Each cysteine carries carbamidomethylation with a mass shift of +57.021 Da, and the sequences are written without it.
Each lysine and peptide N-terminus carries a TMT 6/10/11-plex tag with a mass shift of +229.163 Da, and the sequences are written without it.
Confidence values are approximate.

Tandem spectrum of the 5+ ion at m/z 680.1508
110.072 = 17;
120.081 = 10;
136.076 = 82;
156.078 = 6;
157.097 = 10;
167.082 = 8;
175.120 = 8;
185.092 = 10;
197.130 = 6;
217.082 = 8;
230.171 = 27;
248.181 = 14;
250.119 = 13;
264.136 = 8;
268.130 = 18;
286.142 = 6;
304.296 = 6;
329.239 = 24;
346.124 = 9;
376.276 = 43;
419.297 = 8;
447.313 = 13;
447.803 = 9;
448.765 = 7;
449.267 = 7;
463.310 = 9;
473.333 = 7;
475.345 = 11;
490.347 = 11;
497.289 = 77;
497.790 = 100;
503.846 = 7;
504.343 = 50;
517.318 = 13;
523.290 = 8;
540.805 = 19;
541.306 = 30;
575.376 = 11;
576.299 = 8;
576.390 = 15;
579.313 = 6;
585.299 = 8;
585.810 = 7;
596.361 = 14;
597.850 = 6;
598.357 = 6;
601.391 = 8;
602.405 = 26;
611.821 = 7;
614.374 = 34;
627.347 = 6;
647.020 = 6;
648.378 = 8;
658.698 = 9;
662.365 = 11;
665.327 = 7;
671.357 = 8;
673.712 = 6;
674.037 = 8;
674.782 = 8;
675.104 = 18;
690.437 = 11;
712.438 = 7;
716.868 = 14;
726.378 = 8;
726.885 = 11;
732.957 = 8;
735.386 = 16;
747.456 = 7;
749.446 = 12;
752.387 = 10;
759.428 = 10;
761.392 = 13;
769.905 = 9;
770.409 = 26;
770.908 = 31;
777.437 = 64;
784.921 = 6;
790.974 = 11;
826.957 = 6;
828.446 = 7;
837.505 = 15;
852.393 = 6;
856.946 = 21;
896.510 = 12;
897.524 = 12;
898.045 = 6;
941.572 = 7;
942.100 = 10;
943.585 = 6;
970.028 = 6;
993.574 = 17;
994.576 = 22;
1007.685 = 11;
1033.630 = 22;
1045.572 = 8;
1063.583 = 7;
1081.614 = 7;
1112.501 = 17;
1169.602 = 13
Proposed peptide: LSLEGDHSTPPSAYGSVKPYTNFDAER (90%)
PTMs: only the fixed ones
Molecular formula: C145[13C]8H232N36[15N]2O49
Monoisotopic mass: 3395.7039 Da
Error: +4.0 ppm
Backbone bonds with an ion: 8 of 26
From protein: Annexin A2 (Anxa2, Q07936)
Protein positions: 11-37
Neutral mass: 3395.718 Da
Fragment assignments: {"immonium Y": 136.08, "tag ion": 230.17, "y13++": 856.95, "immonium H": 110.07, "y9": 1112.50, "y10++": 735.39, "b12-H2O++": 716.87, "b13++": 761.39, "b9": 1169.60, "y10-H2O++ iso1": 726.89, "immonium F": 120.08, "b13-H2O++": 752.39, "b9-H2O++": 576.30, "b9++": 585.30, "y10-H2O++": 726.38, "y1": 175.12, "y11++": 784.92, "y7": 852.39}
Another precursor seems to contribute: KHLGLPVFNTVK, 3+, precursor 680.77. Ions: y1 376.28, y2 475.35, y3 576.39, y4 690.44, y5 837.51, b5 1007.69, y7 1033.63

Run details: Organism: Rattus norvegicus. Experimental condition: material: adenohypophysis; multiplexed conditions: negative control and GnRH (gonadorelin) treated. Cleaved with trypsin. Measured on Q Exactive HF (HCD).